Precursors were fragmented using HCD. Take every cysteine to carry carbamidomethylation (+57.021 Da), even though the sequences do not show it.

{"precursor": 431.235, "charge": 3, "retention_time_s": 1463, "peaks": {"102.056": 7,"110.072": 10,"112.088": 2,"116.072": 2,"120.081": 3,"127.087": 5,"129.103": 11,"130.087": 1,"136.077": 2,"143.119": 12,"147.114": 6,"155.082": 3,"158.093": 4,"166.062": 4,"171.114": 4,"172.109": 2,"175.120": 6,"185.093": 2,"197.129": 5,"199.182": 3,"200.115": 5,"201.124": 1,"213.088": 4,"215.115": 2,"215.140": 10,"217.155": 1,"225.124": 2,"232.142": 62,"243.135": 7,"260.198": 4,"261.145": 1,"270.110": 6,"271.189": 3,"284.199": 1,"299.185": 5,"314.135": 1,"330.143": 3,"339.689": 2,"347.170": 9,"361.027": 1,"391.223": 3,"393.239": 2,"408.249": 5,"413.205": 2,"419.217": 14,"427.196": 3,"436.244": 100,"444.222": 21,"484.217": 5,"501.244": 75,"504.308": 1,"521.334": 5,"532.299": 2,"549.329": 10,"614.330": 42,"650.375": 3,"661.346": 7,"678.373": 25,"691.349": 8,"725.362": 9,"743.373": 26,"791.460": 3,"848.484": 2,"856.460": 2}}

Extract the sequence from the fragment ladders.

The precursor at m/z 431.235, charge 3+, has a neutral mass of 1290.683 Da.

y ions read from the C-terminal end; the starting point is water plus a proton (19.018):
y1 175.120: +156.102 = R
y2 232.142: +57.022 = G
y3 347.170: +115.028 = D
y4 444.222: +97.052 = P
y5 501.244: +57.022 = G
y6 614.330: +113.086 = L/I
y7 743.373: +129.043 = E
y8 856.460: +113.087 = L/I
Mass difference, last y ion to MH+: 435.23 = residues left unassigned

b series from the N-terminal end, starting value H+ (1.007):
b 200.115: +199.108 = tentatively A + Q, order unknown
b 299.185: +99.070 = V
b 436.244: +137.059 = H
b 549.329: +113.085 = L/I
b 678.373: +129.044 = E
b 791.460: +113.087 = L/I
b 848.484: +57.024 = G

From these steps alone: [199.108 Da]VHLELGPDGR. Leu and Ile weigh the same, so both are written L.

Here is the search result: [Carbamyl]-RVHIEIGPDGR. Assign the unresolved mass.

199.108 Da is [Carbamyl]-R, whose residues add up to 199.107.
Calculated mass 1290.679 Da; observed 1290.683 Da.

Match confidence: 99%
Matched peaks:
imm(E) 102.056
imm(H) 110.072
imm(R-NH3) 112.088
int(GP-CO) 127.087
int(IG-CO) 143.119
int(GP) 155.082
y1-NH3 158.093
int(IG) 171.114
y1 175.120
int(PD-CO) 185.093
b1 200.115
int(PD) 213.088
y2-NH3 215.115
int(IE-CO) 215.140
int(IE-H2O) 225.124
y2 232.142
int(IE) 243.135
int(GPD) 270.110
a2 271.189
b2 299.185
y3-NH3 330.143
b5++ 339.689
y3 347.170
a3 408.249
b3-NH3 419.217
y4-NH3 427.196
b3 436.244
y4 444.222
y5-NH3 484.217
y5 501.244
a4 521.334
b4-NH3 532.299
b4 549.329
y6 614.330
a5 650.375
b5-NH3 661.346
b5 678.373
y7-H2O 725.362
y7 743.373
b6 791.460
b7 848.484
y8 856.460